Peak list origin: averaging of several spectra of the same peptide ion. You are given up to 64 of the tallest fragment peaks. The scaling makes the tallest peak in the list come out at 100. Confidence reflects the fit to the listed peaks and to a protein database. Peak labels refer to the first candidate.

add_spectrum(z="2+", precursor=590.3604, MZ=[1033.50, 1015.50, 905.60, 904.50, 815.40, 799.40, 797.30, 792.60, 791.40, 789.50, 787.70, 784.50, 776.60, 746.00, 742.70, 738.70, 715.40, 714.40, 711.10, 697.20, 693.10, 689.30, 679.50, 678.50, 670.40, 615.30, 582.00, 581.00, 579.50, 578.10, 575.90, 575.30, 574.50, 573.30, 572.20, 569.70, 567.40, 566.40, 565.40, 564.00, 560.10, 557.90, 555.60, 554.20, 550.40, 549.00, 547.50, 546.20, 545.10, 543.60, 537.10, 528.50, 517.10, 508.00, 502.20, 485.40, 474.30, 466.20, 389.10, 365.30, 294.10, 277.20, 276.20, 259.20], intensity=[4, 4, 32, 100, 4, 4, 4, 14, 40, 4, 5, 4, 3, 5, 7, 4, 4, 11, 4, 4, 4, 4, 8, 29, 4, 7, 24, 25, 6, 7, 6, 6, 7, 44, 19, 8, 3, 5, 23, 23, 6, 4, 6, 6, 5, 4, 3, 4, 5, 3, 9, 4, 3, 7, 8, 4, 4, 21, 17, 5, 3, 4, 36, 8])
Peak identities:
* 294.10 = y2
* 466.20 = y4
* 565.40 = y5
* 678.50 = y6
* 791.40 = y7
* 904.50 = y8
* 389.10 = b3
* 502.20 = b4
* 615.30 = b5
* 714.40 = b6
* 815.40 = b7
* 1033.50 = b9
* 474.30 = a4
* 276.20 = b2 or y2-H2O
* 566.40 = y5+i
* 679.50 = y6+i
* 715.40 = b6+i
* 792.60 = y7+i
* 905.60 = y8+i
Putative IDs:
1. FQLLLVTAFK (almost certain)
Formula: C59H94N12O13; Share of listed intensity explained: 53%; Backbone bonds with an ion: 8 of 9; Taxon: Schizosaccharomyces pombe; Residues the ladder does not order: F1-Q2

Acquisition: The sample originates from Schizosaccharomyces pombe. Method used for fragmentation: CID. Low-resolution MS/MS; allow 0.5 m/z on fragment masses.